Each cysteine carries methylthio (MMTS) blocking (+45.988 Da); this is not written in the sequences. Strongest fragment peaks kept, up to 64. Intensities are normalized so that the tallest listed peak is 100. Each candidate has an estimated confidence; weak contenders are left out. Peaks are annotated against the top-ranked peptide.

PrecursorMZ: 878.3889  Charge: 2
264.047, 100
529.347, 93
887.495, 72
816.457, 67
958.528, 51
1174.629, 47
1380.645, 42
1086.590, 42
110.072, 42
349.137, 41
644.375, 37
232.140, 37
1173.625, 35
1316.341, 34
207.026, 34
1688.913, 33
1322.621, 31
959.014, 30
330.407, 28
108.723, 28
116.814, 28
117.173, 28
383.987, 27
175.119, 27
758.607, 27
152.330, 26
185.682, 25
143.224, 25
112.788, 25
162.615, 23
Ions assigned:
mz,ion
175.119,y1+ +R
232.140,y2+ +G
529.347,y5+ +LAL
644.375,y6+ +D
816.457,y8+ +TA
887.495,y9+ +A
958.528,y10+ +A
1086.590,y12+ +GA
1173.625,y13+ +S
1322.621,y14+ +C
207.026,b2+ +CG
264.047,b3+ +G
1174.629,y13+ 13C
Leading candidate: CGGLGCSGAAATADLALGR
Probability: 99%
Modifications: only the fixed ones; Calculated monoisotopic mass: 1754.7572 Da; Mass error: +3.4 ppm; Explained intensity: 57%; Cleavages seen: 12 of 18; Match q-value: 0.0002; From protein: Laminin subunit beta-2 (Lamb2, Q61292); Residues: 1438-1456; Neutral mass: 1754.763 Da; Order taken from the database: C1-G2, L4-G5, G8-A9, T12-A13, L15-L17

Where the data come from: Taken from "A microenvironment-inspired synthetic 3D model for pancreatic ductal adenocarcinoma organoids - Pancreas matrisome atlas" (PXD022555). Sample organism: Mus musculus. Experimental condition: strain: C57BL/6; material: pancreas; health: normal; extract: extracellular matrix proteins. Peptides were generated by digestion with trypsin. Instrument: Q Exactive HF-X.